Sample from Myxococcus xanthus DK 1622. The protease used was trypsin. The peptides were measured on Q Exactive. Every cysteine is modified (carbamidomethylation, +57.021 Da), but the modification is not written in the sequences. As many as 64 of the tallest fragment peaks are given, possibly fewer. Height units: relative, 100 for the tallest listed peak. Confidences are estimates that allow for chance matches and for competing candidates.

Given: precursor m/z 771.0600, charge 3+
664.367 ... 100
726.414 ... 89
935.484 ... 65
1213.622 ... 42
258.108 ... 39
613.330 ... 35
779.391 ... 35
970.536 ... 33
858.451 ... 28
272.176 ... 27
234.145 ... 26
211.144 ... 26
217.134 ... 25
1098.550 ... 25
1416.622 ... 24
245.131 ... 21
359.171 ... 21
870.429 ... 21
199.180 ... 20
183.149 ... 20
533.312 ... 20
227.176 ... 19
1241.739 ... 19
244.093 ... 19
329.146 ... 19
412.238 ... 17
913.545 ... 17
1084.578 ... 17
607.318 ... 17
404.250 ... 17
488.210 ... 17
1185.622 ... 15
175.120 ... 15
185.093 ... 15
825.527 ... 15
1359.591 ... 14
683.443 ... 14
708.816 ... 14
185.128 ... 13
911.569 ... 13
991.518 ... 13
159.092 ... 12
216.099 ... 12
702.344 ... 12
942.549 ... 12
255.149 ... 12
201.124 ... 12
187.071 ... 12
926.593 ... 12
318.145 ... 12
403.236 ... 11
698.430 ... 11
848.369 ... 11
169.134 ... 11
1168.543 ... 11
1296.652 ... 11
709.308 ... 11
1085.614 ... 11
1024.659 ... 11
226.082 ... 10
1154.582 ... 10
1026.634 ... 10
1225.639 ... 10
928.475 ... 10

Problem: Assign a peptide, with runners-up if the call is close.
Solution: VDRLELPFNEYGVDPYGISK
Match probability: 0.99

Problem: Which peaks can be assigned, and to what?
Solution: 664.367 y6 | 726.414 b6 | 935.484 y9 | 1213.622 b10 | 613.330 b5 | 779.391 y7 | 970.536 b8 | 234.145 y2 | 211.144 internal LP | 217.134 internal PF-CO | 1098.550 y10 | 245.131 internal PF | 359.171 internal PFN | 183.149 internal LP-CO | 244.093 internal NE | 412.238 b7²⁺ | 1084.578 b9 | 607.318 b10²⁺ | 404.250 y4 | 488.210 internal PFNE | 1185.622 a10 | 216.099 internal NE-CO | 201.124 internal IS | 318.145 internal PYG | 403.236 b7-H2O²⁺ | 226.082 internal NE-H2O